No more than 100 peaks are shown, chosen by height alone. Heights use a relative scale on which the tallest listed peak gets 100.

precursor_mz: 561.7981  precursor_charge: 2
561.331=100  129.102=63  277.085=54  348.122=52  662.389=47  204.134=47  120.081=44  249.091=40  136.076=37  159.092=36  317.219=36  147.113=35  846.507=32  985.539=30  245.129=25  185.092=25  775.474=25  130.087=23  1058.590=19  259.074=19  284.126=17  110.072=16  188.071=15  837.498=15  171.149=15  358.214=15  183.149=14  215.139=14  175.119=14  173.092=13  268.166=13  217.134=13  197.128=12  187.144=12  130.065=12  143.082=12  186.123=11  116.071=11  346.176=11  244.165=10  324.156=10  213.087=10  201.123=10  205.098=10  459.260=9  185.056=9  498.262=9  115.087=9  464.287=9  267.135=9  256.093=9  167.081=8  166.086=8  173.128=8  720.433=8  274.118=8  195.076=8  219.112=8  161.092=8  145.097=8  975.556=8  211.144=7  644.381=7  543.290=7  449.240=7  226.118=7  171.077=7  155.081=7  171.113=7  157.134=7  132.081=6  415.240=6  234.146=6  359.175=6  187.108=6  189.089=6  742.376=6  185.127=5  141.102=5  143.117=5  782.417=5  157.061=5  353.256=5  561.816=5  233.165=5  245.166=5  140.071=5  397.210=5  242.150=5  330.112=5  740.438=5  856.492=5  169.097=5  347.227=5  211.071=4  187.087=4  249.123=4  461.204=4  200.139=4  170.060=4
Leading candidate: M[+15.9949]EAITPFLGK, firm
PTMs: oxidation on M1
Formula: C51H83N11O15S
Intensity explained: 44%
Cleavages seen: 8 of 9
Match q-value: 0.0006
From protein: Glycerol-3-phosphate acyltransferase 2, mitochondrial (Gpat2, Q14DK4)
Residues: 33-42
Observed mass: 1121.582 Da
Residues the ladder does not order: T5-P6
Annotation: y1-H2O (129.102), b2 (277.085), b3 (348.122), y6 (662.389), y2 (204.134), F immonium (120.081), a2 (249.091), y3 (317.219), y1 (147.113), y8 (846.507), y7 (775.474), y1-NH3 (130.087), b2-H2O (259.074), b3-CH4SO (284.126), PFL internal (358.214), y2-H2O (186.123), TPF internal (346.176), b2-CH4SO (213.087), ITPF internal (459.260), y4 (464.287), y9 (975.556), y6-H2O (644.381), y8-NH3^2+ (415.240), y2-NH3 (187.108), b7-CH4SO (742.376), b4-CH4SO (397.210), b3-H2O (330.112), b4 (461.204)

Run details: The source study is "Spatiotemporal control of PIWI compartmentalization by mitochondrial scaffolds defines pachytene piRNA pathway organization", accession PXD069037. The analysed material came from Mus musculus. Testis lysates immunoprecipitated with anti-ASZ1 or rabbit IgG on Protein A agarose; SDS elution, SP3 trypsin digestion; C18 PepMap 35-min gradient; Q Exactive HF-X, top-10 HCD DDA. Sample conditions: material: testis; genotype: wild type; time: adult; extract: immunoprecipitate. Protease used: trypsin. Fragments with a clear isotope pattern were recalculated as singly charged ions.